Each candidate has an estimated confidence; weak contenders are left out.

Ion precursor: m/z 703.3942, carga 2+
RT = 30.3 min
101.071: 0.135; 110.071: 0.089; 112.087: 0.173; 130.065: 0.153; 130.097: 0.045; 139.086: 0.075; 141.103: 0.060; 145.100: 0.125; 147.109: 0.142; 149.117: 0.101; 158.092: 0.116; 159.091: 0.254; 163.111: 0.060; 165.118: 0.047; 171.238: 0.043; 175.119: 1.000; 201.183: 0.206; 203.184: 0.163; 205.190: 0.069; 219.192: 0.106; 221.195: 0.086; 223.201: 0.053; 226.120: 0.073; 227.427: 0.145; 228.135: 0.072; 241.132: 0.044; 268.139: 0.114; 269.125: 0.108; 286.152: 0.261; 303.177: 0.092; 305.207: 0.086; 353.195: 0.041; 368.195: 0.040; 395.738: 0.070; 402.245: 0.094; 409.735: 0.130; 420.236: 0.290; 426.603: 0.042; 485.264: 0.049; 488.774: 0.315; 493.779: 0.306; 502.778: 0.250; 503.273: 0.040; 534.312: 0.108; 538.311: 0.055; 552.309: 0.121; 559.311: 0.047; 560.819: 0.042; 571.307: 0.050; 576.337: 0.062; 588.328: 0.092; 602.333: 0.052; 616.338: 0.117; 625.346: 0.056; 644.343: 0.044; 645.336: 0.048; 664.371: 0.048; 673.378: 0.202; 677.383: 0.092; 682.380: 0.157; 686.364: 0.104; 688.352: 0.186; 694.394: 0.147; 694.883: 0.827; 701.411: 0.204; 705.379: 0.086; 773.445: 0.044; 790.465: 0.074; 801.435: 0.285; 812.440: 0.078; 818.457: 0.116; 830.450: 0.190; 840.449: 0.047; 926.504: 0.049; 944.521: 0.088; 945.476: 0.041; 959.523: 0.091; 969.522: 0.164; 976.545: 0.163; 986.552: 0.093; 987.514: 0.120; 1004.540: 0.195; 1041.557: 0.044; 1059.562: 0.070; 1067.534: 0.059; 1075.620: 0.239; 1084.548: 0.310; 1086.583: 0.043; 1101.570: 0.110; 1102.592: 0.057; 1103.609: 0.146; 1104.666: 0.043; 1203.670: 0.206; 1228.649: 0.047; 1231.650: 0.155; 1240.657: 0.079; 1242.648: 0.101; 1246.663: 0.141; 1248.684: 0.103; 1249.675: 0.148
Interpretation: (itraq8)-DRELWVQR 99%
Chemical formula: C55[13C]7H100N19[15N]O17; Calculated monoisotopic mass: 1404.7781 Da; Precursor error: -3.0 ppm; Cleavages seen: 7 of 7; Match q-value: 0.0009; Source protein: Ubiquitin-fold modifier-conjugating enzyme 1 (UFC1, A0A8C2N750); Residues: 24-31; Taxon: Capra hircus; Precursor neutral mass: 1404.774 Da
Marked peaks: 175.119 (y1); 303.177 (y2); 402.245 (y3); 588.328 (y4); 701.411 (y5); 830.450 (y6); 986.552 (y7); 493.779 (y7^2); 420.236 (b1); 576.337 (b2); 705.379 (b3); 818.457 (b4); 409.735 (b4^2); 1004.540 (b5); 502.778 (b5^2); 1103.609 (b6); 552.309 (b6^2); 1231.650 (b7); 616.338 (b7^2); 158.092 (y1-NH3); 286.152 (y2-NH3); 571.307 (y4-NH3); 812.440 (y6-H2O); 969.522 (y7-NH3); 485.264 (y7-NH3^2); 559.311 (b2-NH3); 688.352 (b3-NH3); 801.435 (b4-NH3); 987.514 (b5-NH3); 1086.583 (b6-NH3); 677.383 (a3); 790.465 (a4); 976.545 (a5); 1075.620 (a6); 1203.670 (a7); 694.394 (precursor-H2O^2); 694.883 (precursor-NH3^2); 228.135 (int. VQ); 101.071 (immonium Q); 112.087 (immonium R-NH3); 159.091 (immonium W)

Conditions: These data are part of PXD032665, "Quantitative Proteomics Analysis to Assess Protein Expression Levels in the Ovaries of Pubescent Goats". Taxonomy: Capra hircus. Experimental condition: strain: Anhui white goat; material: ovary; itraq mix: prepubertal and pubertal ovaries. The protease here was trypsin. Mass spectrometer used: Q Exactive HF.